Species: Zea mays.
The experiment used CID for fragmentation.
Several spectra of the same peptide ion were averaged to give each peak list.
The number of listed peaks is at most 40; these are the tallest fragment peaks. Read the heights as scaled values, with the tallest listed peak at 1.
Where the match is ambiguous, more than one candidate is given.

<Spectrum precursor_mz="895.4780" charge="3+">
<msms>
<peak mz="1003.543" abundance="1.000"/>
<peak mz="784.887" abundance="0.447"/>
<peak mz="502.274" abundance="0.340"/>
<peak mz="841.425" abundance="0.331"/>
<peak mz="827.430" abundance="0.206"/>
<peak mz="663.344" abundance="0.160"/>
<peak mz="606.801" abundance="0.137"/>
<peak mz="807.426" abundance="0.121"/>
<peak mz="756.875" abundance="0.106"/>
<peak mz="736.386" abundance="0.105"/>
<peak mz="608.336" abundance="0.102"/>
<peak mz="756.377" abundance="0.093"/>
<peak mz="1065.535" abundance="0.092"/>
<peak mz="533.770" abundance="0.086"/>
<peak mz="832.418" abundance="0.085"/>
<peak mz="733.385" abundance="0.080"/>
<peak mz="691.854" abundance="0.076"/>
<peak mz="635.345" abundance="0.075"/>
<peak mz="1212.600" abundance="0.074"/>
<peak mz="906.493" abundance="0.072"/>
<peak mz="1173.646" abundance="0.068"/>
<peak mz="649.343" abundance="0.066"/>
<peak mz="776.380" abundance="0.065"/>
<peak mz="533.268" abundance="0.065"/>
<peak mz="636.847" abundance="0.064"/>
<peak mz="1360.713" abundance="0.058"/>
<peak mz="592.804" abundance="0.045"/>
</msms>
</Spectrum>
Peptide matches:
- SAPHNLLGGFAFIGEGIPVATGAAFAAK (very likely, 90%)
Mods: none
Share of listed intensity explained: 87%
Residues the ladder does not order: S1-L7, G8-A11, G22-K28
What each peak is:
y11²⁺	502.274
b11²⁺	533.268
b11²⁺ M+1	533.770
b12²⁺	606.801
y7	635.345
b13²⁺	663.344
b14²⁺	691.854
b7	733.385
y8	736.386
b15²⁺	756.377
b15²⁺ M+1	756.875
b16-NH3²⁺	776.380
b16²⁺	784.887
y9	807.426
b17-H2O²⁺	832.418
b17²⁺	841.425
y10	906.493
y11	1003.543
b11	1065.535
y13	1173.646
b12	1212.600